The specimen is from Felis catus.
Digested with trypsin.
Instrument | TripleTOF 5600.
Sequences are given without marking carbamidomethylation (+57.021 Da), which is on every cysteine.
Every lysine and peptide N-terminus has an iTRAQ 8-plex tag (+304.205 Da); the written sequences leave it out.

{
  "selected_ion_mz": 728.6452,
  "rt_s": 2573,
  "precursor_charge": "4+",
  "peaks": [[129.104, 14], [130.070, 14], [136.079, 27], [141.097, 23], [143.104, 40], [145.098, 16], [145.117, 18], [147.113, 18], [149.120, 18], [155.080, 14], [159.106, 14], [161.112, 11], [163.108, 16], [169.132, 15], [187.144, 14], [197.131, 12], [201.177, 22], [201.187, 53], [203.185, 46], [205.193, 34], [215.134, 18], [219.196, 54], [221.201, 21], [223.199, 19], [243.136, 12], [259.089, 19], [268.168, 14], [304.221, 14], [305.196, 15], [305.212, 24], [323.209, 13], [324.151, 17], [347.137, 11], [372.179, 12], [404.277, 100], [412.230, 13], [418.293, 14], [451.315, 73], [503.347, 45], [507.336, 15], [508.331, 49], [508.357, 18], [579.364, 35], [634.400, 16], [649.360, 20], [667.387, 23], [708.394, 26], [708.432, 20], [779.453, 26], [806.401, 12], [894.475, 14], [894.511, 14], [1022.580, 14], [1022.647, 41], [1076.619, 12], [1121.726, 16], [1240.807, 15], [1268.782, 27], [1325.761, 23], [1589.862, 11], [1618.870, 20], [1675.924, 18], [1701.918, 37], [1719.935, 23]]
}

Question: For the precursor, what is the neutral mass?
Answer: 2910.552 Da, obtained as 4 × (m/z − 1.00728).

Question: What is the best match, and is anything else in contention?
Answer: VVFEDKEYTIEEIEAGK
Probability correct: 0.90

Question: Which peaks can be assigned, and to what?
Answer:
  305.212 cleaved tag
  404.277 b1
  451.315 y1
  503.347 b2
  508.331 y2
  579.364 y3
  708.432 y4
  779.453 b4
  894.475 b5
  1618.870 b8
  1701.918 b9-H2O
  1719.935 b9

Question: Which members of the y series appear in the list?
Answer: y1, y2, y3 and y4.

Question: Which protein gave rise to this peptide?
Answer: C2 domain-containing protein (DYSF, A0ABI7XT33), residues 1762 to 1778.

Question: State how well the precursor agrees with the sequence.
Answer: The calculated m/z equals 728.6571; accordingly, the error equals -16.4 ppm.